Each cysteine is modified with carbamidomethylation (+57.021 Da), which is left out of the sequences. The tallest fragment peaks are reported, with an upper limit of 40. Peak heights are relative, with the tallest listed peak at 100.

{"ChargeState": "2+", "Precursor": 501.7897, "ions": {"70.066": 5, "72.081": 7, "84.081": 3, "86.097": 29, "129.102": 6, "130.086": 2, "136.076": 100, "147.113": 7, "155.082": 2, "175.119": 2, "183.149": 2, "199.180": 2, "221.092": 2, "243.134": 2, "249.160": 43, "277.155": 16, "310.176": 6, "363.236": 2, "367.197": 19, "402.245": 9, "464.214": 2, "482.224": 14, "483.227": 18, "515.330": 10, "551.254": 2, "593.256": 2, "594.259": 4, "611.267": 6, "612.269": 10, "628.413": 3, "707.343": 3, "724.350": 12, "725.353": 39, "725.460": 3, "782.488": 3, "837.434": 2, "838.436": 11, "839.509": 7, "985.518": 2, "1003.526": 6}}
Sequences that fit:
1. YGGPIIGGIR [99%]
PTMs: none
Elemental formula: C46H75N13O12
Precursor mass error: -1.0 ppm
Share of listed intensity explained: 41%
Backbone bonds with an ion: 7 of 9
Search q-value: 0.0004
Protein: Multifunctional fusion protein (rpoA, A0A060HJ87)
Measured neutral mass: 1001.565 Da
Residues whose order the peaks leave open: G7-I9
Assigned peaks: 70.066 (imm P) | 86.097 (imm L/I) | 136.076 (imm Y) | 155.082 (internal GP) | 175.119 (y1) | 221.092 (b2) | 363.236 (y7++) | 402.245 (y4) | 515.330 (y5) | 628.413 (y6) | 725.460 (y7) | 782.488 (y8) | 839.509 (y9)

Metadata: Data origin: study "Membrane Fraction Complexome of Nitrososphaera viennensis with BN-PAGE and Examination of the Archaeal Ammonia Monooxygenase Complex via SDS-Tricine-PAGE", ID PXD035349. The sample analysed here came from Nitrososphaera viennensis EN76. The sample: strain: EN76; material: membrane fraction; medium: freshwater medium with ammonium chloride and pyruvate; setting: continuous bioreactor culture; extract: n-dodecyl-beta-D-maltoside solubilised membrane proteins, gel bands. The enzyme used for digestion was trypsin. Spectra were acquired on Q Exactive HF. Peaks come from MaxQuant's processed lists, in which most multiply charged fragments are given as 1+.